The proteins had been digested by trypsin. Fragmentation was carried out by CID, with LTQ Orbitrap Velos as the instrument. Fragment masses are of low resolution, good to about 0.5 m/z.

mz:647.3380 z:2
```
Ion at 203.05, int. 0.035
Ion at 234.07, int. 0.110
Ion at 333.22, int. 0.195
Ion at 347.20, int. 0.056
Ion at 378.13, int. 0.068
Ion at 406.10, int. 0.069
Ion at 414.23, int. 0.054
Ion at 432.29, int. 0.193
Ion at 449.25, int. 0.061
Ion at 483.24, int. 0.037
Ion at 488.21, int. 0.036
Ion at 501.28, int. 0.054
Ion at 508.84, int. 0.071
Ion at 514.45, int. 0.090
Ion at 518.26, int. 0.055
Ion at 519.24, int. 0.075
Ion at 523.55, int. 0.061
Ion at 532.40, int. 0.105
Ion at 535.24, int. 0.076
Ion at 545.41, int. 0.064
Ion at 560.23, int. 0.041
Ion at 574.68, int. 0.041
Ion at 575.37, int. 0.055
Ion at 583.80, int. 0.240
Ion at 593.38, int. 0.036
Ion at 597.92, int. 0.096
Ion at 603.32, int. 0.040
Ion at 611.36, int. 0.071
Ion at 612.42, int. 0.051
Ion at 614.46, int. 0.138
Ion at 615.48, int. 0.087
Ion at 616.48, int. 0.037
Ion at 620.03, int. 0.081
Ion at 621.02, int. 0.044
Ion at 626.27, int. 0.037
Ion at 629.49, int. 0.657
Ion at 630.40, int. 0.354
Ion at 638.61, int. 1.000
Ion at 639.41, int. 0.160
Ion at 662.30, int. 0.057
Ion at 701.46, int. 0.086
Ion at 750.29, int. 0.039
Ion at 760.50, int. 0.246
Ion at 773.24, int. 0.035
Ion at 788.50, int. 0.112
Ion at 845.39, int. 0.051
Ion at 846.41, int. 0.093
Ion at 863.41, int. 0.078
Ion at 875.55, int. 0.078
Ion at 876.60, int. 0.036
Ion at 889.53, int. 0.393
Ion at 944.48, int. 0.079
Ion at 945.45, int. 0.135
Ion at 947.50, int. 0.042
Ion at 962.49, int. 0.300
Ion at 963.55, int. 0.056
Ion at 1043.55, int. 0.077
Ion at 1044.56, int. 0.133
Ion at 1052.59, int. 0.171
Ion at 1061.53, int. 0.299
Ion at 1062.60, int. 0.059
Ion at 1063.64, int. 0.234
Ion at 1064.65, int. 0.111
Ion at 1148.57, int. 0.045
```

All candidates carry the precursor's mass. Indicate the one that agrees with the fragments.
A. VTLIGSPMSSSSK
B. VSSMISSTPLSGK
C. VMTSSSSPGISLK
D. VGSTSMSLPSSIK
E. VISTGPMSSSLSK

Which one? C, VMTSSSSPGISLK. Matches among the b and y ions: 4 for A, 4 for B, 11 for C, 4 for D and 5 for E.

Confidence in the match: 99%
Ion assignments: p-H2O++ = 638.61, y10 = 962.49, y11 = 1063.64, y6 = 614.46, y10-NH3 = 945.45, y8 = 788.50, y11 isotope = 1064.65, y11++ = 532.40, y12++ = 597.92, y7 = 701.46, y10-H2O = 944.48, y9 = 875.55, b7-H2O = 662.30, y3 = 347.20, y10 isotope = 963.55, b6-H2O = 575.37, b10 = 947.50, b5-H2O = 488.21, y9 isotope = 876.60, b6 = 593.38